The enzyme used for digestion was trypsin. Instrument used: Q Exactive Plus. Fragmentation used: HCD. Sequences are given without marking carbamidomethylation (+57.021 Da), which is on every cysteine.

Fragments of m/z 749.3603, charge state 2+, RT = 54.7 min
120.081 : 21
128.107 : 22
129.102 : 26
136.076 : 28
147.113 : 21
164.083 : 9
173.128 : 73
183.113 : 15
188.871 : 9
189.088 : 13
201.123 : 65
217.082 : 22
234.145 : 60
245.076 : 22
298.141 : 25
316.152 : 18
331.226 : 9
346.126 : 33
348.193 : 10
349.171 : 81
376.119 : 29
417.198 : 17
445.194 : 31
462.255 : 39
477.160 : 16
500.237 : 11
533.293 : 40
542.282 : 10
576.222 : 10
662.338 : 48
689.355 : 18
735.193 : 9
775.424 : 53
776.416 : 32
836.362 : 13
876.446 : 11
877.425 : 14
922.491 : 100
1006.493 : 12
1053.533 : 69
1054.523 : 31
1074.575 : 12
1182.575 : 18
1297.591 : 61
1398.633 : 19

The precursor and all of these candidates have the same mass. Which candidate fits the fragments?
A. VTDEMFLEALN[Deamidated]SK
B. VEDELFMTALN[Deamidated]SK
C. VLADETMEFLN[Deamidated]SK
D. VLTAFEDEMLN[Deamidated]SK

(A)

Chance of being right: 0.99
Annotation: y1 (147.113); y2 (234.145); y3 (349.171); y4 (462.255); y5 (533.293); y6 (662.338); y7 (775.424); y8 (922.491); y9 (1053.533); y10 (1182.575); y11 (1297.591); y12 (1398.633); b2 (201.123); b3 (316.152); b4 (445.194); y1-H2O (129.102); b2-H2O (183.113); b3-H2O (298.141); a2 (173.128); a4 (417.198); internal TD-CO (189.088); internal TD (217.082); internal DE (245.076); internal TDE (346.126); internal DEM (376.119); imm F (120.081)